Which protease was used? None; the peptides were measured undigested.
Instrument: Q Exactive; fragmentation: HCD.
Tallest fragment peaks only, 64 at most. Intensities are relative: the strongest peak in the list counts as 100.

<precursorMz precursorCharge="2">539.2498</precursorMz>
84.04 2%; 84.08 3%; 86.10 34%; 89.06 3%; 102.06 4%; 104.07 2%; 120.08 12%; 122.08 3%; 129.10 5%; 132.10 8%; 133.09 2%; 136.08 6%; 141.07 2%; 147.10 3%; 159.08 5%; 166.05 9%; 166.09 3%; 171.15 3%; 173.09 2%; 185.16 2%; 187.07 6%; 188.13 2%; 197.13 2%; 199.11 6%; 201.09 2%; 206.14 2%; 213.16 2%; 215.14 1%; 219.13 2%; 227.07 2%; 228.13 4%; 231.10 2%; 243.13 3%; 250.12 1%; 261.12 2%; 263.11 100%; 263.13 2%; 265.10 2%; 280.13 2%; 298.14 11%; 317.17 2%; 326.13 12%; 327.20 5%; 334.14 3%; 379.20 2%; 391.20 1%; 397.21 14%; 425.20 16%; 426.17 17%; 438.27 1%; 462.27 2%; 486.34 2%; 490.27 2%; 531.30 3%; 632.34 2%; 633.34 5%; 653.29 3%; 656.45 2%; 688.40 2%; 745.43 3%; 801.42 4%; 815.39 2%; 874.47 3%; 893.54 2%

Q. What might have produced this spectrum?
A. [Gln->pyro-Glu]-QDVVLNYPM[Oxidation] (confident)

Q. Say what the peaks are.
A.
84.04,a1
86.10,imm(L/I)
102.06,y1-CH4SO
136.08,imm(Y)
166.05,y1
185.16,int VL-CO
199.11,y2-CH4SO
213.16,int VL
227.07,b2
228.13,int LN
261.12,int YP
263.11,y2
298.14,a3
326.13,b3
327.20,int VLN
391.20,int LNY
397.21,a4
425.20,b4
426.17,y3
490.27,int VLNY
653.29,y5
815.39,b7

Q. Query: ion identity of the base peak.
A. Peak at m/z 263.11, assigned y2: the last 2 residues (PM), charge 1+.

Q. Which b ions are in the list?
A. b2, b3, b4 and b7.

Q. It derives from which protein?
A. 116 kDa U5 small nuclear ribonucleoprotein component (EFTUD2, Q15029), residues 964 to 972.

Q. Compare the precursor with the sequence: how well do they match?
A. +0.2 ppm, based on a calculated m/z of 539.2497.